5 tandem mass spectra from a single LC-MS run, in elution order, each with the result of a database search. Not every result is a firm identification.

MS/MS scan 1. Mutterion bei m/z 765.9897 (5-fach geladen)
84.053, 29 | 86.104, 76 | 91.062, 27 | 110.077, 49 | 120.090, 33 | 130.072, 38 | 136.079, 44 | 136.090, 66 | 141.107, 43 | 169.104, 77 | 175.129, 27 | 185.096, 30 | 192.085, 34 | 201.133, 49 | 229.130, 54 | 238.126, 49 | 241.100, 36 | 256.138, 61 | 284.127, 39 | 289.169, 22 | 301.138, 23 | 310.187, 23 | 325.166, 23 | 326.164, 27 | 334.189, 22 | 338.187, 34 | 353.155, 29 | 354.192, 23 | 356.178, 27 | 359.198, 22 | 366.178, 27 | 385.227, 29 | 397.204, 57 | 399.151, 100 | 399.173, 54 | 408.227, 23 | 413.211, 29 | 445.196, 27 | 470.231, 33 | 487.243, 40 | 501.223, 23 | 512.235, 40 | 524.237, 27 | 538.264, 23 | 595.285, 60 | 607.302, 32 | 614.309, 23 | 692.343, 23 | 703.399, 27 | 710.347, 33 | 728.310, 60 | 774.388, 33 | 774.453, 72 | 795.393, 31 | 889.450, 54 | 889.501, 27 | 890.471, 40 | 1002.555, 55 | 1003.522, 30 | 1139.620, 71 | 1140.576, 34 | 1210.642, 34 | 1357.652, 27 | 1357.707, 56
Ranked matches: {"NGSITSVQAVYVPADDLTDPAPASVFAHLDATTVLNR": "weak"}
Fragment annotation:
84.053, 29 (?) | 86.104, 76 (?) | 91.062, 27 (?) | 110.077, 49 (?) | 120.090, 33 (?) | 130.072, 38 (?) | 136.079, 44 (?) | 136.090, 66 (?) | 141.107, 43 (?) | 169.104, 77 (?) | 175.129, 27 (?) | 185.096, 30 (?) | 192.085, 34 (?) | 201.133, 49 (?) | 229.130, 54 (?) | 238.126, 49 (?) | 241.100, 36 (?) | 256.138, 61 (?) | 284.127, 39 (?) | 289.169, 22 (?) | 301.138, 23 (?) | 310.187, 23 (?) | 325.166, 23 (?) | 326.164, 27 (?) | 334.189, 22 (?) | 338.187, 34 (?) | 353.155, 29 (?) | 354.192, 23 (?) | 356.178, 27 (?) | 359.198, 22 (?) | 366.178, 27 (?) | 385.227, 29 (y3-NH3+) | 397.204, 57 (?) | 399.151, 100 (?) | 399.173, 54 (?) | 408.227, 23 (?) | 413.211, 29 (?) | 445.196, 27 (?) | 470.231, 33 (?) | 487.243, 40 (?) | 501.223, 23 (?) | 512.235, 40 (?) | 524.237, 27 (?) | 538.264, 23 (?) | 595.285, 60 (?) | 607.302, 32 (?) | 614.309, 23 (?) | 692.343, 23 (?) | 703.399, 27 (y6+) | 710.347, 33 (?) | 728.310, 60 (?) | 774.388, 33 (?) | 774.453, 72 (y7+) | 795.393, 31 (?) | 889.450, 54 (?) | 889.501, 27 (?) | 890.471, 40 (?) | 1002.555, 55 (y9+) | 1003.522, 30 (?) | 1139.620, 71 (y10+) | 1140.576, 34 (?) | 1210.642, 34 (y11+) | 1357.652, 27 (?) | 1357.707, 56 (y12+)

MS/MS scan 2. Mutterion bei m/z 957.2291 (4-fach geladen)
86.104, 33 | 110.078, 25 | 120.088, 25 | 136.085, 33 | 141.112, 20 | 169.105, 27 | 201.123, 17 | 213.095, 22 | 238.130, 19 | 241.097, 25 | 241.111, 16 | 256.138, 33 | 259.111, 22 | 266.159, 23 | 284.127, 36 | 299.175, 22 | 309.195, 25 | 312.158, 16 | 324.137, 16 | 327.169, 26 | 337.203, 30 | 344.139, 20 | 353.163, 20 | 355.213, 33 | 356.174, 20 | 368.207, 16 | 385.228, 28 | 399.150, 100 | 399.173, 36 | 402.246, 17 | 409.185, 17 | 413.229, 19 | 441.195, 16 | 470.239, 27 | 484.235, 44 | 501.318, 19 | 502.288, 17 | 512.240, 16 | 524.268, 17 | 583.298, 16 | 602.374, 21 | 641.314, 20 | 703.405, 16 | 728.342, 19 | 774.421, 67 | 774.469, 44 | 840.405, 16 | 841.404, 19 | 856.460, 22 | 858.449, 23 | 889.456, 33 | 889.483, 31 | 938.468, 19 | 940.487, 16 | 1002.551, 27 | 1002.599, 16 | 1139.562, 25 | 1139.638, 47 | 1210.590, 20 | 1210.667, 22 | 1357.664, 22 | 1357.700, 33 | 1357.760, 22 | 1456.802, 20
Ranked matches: {"NGSITSVQAVYVPADDLTDPAPASVFAHLDATTVLNR": "strong"}
Fragment annotation:
86.104, 33 (?) | 110.078, 25 (?) | 120.088, 25 (?) | 136.085, 33 (?) | 141.112, 20 (?) | 169.105, 27 (?) | 201.123, 17 (?) | 213.095, 22 (?) | 238.130, 19 (?) | 241.097, 25 (b3-H2O+) | 241.111, 16 (?) | 256.138, 33 (?) | 259.111, 22 (?) | 266.159, 23 (?) | 284.127, 36 (?) | 299.175, 22 (?) | 309.195, 25 (?) | 312.158, 16 (?) | 324.137, 16 (?) | 327.169, 26 (?) | 337.203, 30 (?) | 344.139, 20 (?) | 353.163, 20 (?) | 355.213, 33 (?) | 356.174, 20 (int FAH) | 368.207, 16 (?) | 385.228, 28 (?) | 399.150, 100 (int PADD) | 399.173, 36 (?) | 402.246, 17 (y3+) | 409.185, 17 (?) | 413.229, 19 (?) | 441.195, 16 (?) | 470.239, 27 (?) | 484.235, 44 (?) | 501.318, 19 (y4+) | 502.288, 17 (?) | 512.240, 16 (?) | 524.268, 17 (?) | 583.298, 16 (?) | 602.374, 21 (?) | 641.314, 20 (b7-H2O+) | 703.405, 16 (y6+) | 728.342, 19 (?) | 774.421, 67 (?) | 774.469, 44 (?) | 840.405, 16 (b9-H2O+) | 841.404, 19 (b9-NH3+) | 856.460, 22 (y16++) | 858.449, 23 (?) | 889.456, 33 (?) | 889.483, 31 (y8+) | 938.468, 19 (?) | 940.487, 16 (y18++) | 1002.551, 27 (y9+) | 1002.599, 16 (?) | 1139.562, 25 (?) | 1139.638, 47 (y10+) | 1210.590, 20 (?) | 1210.667, 22 (y11+) | 1357.664, 22 (?) | 1357.700, 33 (y12+) | 1357.760, 22 (?) | 1456.802, 20 (y13+)

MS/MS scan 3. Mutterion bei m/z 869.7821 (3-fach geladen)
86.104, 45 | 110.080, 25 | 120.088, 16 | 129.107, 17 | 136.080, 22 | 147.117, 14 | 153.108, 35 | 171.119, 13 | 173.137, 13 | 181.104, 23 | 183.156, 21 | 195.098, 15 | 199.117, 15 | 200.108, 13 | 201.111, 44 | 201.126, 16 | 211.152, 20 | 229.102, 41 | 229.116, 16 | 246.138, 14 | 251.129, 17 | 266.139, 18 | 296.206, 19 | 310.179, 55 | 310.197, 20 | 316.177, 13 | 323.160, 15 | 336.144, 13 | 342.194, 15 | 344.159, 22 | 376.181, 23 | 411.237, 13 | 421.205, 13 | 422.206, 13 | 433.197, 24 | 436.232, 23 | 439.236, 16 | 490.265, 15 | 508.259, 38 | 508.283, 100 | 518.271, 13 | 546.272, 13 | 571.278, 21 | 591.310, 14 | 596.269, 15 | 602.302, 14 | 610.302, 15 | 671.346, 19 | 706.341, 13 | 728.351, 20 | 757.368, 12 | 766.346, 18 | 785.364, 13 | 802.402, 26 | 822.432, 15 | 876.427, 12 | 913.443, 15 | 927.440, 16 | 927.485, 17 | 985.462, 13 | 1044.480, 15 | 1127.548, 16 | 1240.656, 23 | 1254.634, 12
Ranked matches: {"IPMFGIC[Carbamidomethyl]LGHQLLSIAQGYPTYK": "strong"}
Fragment annotation:
86.104, 45 (?) | 110.080, 25 (?) | 120.088, 16 (?) | 129.107, 17 (?) | 136.080, 22 (?) | 147.117, 14 (?) | 153.108, 35 (?) | 171.119, 13 (?) | 173.137, 13 (?) | 181.104, 23 (?) | 183.156, 21 (?) | 195.098, 15 (?) | 199.117, 15 (?) | 200.108, 13 (?) | 201.111, 44 (?) | 201.126, 16 (?) | 211.152, 20 (?) | 229.102, 41 (?) | 229.116, 16 (?) | 246.138, 14 (?) | 251.129, 17 (?) | 266.139, 18 (?) | 296.206, 19 (?) | 310.179, 55 (y2+) | 310.197, 20 (?) | 316.177, 13 (?) | 323.160, 15 (?) | 336.144, 13 (?) | 342.194, 15 (?) | 344.159, 22 (?) | 376.181, 23 (?) | 411.237, 13 (?) | 421.205, 13 (?) | 422.206, 13 (?) | 433.197, 24 (?) | 436.232, 23 (int LGHQ) | 439.236, 16 (?) | 490.265, 15 (y4-H2O+) | 508.259, 38 (?) | 508.283, 100 (y4+) | 518.271, 13 (?) | 546.272, 13 (b5+) | 571.278, 21 (?) | 591.310, 14 (?) | 596.269, 15 (?) | 602.302, 14 (?) | 610.302, 15 (?) | 671.346, 19 (y5+) | 706.341, 13 (?) | 728.351, 20 (y6+) | 757.368, 12 (?) | 766.346, 18 (?) | 785.364, 13 (?) | 802.402, 26 (?) | 822.432, 15 (?) | 876.427, 12 (?) | 913.443, 15 (?) | 927.440, 16 (y8+) | 927.485, 17 (?) | 985.462, 13 (?) | 1044.480, 15 (?) | 1127.548, 16 (?) | 1240.656, 23 (y11+) | 1254.634, 12 (b11+)

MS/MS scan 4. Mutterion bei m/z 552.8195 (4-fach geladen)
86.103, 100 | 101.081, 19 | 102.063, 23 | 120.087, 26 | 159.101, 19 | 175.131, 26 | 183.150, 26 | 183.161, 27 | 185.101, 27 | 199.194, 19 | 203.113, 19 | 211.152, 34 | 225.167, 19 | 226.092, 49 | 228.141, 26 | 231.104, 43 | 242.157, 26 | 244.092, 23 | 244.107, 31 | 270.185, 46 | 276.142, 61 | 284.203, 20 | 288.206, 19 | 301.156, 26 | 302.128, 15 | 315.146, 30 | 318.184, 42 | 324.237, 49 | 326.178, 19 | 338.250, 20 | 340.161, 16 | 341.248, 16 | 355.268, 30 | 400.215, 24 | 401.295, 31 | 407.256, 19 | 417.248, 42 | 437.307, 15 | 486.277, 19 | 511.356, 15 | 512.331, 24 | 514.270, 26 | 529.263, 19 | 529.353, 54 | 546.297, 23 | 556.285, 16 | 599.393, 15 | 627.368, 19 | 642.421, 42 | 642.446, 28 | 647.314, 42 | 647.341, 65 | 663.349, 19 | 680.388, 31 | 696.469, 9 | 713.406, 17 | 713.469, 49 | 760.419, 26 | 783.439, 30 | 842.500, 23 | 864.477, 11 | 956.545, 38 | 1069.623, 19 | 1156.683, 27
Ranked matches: {"FQPILLNEPSINEALQILR": "very strong"}
Fragment annotation:
86.103, 100 (?) | 101.081, 19 (?) | 102.063, 23 (?) | 120.087, 26 (?) | 159.101, 19 (?) | 175.131, 26 (?) | 183.150, 26 (?) | 183.161, 27 (?) | 185.101, 27 (?) | 199.194, 19 (?) | 203.113, 19 (?) | 211.152, 34 (?) | 225.167, 19 (?) | 226.092, 49 (?) | 228.141, 26 (?) | 231.104, 43 (?) | 242.157, 26 (?) | 244.092, 23 (?) | 244.107, 31 (?) | 270.185, 46 (?) | 276.142, 61 (?) | 284.203, 20 (?) | 288.206, 19 (y2+) | 301.156, 26 (?) | 302.128, 15 (?) | 315.146, 30 (?) | 318.184, 42 (?) | 324.237, 49 (?) | 326.178, 19 (?) | 338.250, 20 (?) | 340.161, 16 (?) | 341.248, 16 (?) | 355.268, 30 (?) | 400.215, 24 (?) | 401.295, 31 (y3+) | 407.256, 19 (?) | 417.248, 42 (?) | 437.307, 15 (?) | 486.277, 19 (b4+) | 511.356, 15 (?) | 512.331, 24 (y4-NH3+) | 514.270, 26 (?) | 529.263, 19 (?) | 529.353, 54 (y4+) | 546.297, 23 (?) | 556.285, 16 (?) | 599.393, 15 (?) | 627.368, 19 (y11++) | 642.421, 42 (y5+) | 642.446, 28 (?) | 647.314, 42 (?) | 647.341, 65 (?) | 663.349, 19 (?) | 680.388, 31 (?) | 696.469, 9 (?) | 713.406, 17 (?) | 713.469, 49 (y6+) | 760.419, 26 (?) | 783.439, 30 (?) | 842.500, 23 (y7+) | 864.477, 11 (?) | 956.545, 38 (y8+) | 1069.623, 19 (y9+) | 1156.683, 27 (y10+)
Likely interfering peptide: VGILVWDLITEVNGK/3 at m/z 552.65, with b3+ 270.185, y4+ 417.248, y6+ 647.341, y7+ 760.419, b7+ 783.439

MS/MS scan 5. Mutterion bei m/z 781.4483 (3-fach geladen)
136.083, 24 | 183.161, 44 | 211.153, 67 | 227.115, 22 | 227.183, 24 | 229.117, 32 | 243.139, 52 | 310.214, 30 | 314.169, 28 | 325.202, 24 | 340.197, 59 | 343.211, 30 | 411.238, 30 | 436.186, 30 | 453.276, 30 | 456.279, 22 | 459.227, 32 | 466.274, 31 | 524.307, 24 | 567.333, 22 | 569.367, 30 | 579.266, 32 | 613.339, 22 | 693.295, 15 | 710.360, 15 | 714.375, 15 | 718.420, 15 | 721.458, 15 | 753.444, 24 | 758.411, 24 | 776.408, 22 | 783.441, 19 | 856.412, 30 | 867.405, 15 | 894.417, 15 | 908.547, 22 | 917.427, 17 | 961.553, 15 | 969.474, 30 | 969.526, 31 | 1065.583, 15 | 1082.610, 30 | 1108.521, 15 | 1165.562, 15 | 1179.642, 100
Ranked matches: {"LLTQLPLEAIAPLLENFYGVK": "strong"}
Fragment annotation:
136.083, 24 (?) | 183.161, 44 (?) | 211.153, 67 (?) | 227.115, 22 (?) | 227.183, 24 (?) | 229.117, 32 (?) | 243.139, 52 (?) | 310.214, 30 (b3-H2O+) | 314.169, 28 (int LEA) | 325.202, 24 (?) | 340.197, 59 (?) | 343.211, 30 (?) | 411.238, 30 (?) | 436.186, 30 (?) | 453.276, 30 (?) | 456.279, 22 (b4+) | 459.227, 32 (?) | 466.274, 31 (y4+) | 524.307, 24 (int PLEAI) | 567.333, 22 (?) | 569.367, 30 (b5+) | 579.266, 32 (?) | 613.339, 22 (y5+) | 693.295, 15 (?) | 710.360, 15 (y6-NH3+) | 714.375, 15 (?) | 718.420, 15 (?) | 721.458, 15 (?) | 753.444, 24 (?) | 758.411, 24 (?) | 776.408, 22 (?) | 783.441, 19 (?) | 856.412, 30 (y7+) | 867.405, 15 (?) | 894.417, 15 (?) | 908.547, 22 (b8+) | 917.427, 17 (?) | 961.553, 15 (b9-H2O+) | 969.474, 30 (?) | 969.526, 31 (?) | 1065.583, 15 (y9-NH3+) | 1082.610, 30 (y9+) | 1108.521, 15 (?) | 1165.562, 15 (?) | 1179.642, 100 (y10+)

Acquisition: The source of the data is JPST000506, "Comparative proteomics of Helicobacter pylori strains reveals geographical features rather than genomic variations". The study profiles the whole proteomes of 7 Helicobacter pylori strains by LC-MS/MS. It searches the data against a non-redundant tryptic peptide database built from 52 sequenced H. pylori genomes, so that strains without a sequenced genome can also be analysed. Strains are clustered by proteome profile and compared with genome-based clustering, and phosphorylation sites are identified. Conditions of this sample: organism: Helicobacter pylori. The protease used was trypsin.